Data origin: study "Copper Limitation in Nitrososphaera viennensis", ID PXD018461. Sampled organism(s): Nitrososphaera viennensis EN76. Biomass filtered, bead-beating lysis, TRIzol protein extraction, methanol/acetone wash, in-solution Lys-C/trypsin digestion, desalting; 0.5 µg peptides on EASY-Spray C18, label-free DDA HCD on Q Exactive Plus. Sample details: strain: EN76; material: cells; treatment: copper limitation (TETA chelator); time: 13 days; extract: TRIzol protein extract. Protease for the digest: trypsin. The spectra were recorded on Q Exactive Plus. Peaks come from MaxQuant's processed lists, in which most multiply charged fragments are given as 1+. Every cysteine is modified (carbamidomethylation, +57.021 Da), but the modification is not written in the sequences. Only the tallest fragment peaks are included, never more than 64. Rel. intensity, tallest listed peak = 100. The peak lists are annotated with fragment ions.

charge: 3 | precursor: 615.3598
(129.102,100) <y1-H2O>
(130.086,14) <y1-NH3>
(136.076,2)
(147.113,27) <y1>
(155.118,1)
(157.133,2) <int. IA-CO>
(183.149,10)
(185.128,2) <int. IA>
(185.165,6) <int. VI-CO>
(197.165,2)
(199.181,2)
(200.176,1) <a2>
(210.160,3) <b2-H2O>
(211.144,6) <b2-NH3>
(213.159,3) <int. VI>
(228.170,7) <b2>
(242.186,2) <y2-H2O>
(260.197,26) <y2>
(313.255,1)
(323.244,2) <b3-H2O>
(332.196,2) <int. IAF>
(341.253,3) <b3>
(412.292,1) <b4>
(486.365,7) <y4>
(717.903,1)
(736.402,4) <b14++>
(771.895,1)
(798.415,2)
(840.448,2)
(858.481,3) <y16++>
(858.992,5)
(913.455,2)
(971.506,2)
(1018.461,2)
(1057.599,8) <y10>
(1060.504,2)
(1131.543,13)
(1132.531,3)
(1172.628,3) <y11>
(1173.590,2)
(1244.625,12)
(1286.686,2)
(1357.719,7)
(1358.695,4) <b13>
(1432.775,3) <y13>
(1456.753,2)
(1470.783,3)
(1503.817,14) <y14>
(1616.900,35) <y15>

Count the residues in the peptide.
17 residues in total.

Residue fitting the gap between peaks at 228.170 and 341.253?
A difference of 113.083 is observed; it matches leucine or isoleucine (L/I), residue mass 113.084.

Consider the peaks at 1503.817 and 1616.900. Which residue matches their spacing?
It works out to 113.083, which fits leucine or isoleucine (L/I) (residue mass 113.084).

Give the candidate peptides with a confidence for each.
KVIAFLDGDRAGDLILK 0.99

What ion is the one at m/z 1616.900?
The ion y15 gives the peak at m/z 1616.900; it corresponds to the last 15 residues (IAFLDGDRAGDLILK), charge 1+.

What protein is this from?
DNA primase DnaG (dnaG, A0A060HGP2), residues 194 to 210.